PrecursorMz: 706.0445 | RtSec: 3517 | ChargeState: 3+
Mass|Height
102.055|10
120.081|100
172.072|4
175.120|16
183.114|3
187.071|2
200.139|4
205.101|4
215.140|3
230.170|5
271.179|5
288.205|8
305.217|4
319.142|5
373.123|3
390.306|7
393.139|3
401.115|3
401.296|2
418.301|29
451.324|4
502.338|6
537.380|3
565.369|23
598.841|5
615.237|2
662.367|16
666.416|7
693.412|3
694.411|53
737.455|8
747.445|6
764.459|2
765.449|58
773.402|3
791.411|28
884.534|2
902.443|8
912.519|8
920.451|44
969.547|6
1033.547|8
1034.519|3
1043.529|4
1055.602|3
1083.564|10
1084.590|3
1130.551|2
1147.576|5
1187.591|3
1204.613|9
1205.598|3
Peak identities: 102.055 = E immonium, 120.081 = F immonium, 172.072 = internal GN, 175.120 = y1, 215.140 = internal TI, 271.179 = y2-NH3, 288.205 = y2, 305.217 = cleaved tag, 319.142 = internal FGN, 390.306 = a1, 418.301 = b1, 502.338 = y4, 537.380 = a2, 565.369 = b2, 662.367 = y5, 666.416 = a3, 694.411 = b3, 737.455 = a4, 747.445 = b4-H2O, 765.449 = b4, 773.402 = y6-H2O, 791.411 = y6, 902.443 = y7-H2O, 912.519 = b5, 920.451 = y7, 969.547 = b6, 1033.547 = y8, 1130.551 = y9-NH3, 1147.576 = y9, 1187.591 = y10-NH3, 1204.613 = y10
Call: (+304.21)-LFEAFGNIEEC(+57.02)TILR
Reliability: 99%
PTMs: a TMTpro tag on the N-terminus and carbamidomethylation on C11 | Formula: C89[13C]7H151N21[15N]2O28S | Intensity explained: 87% | Bond coverage: 13 of 14 | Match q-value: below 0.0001 | Protein match: CUGBP Elav-like family member 4 (Celf4, Q7TSY6) | Organism: Mus musculus | Observed mass: 2115.112 Da | Residues the ladder does not order: T12-I13

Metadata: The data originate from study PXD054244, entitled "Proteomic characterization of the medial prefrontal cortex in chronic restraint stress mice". The sample was prepared from Mus musculus. Sample details: material: medial prefrontal cortex. Proteolytic enzyme: trypsin. Mass spectrometer used: Orbitrap Fusion Lumos.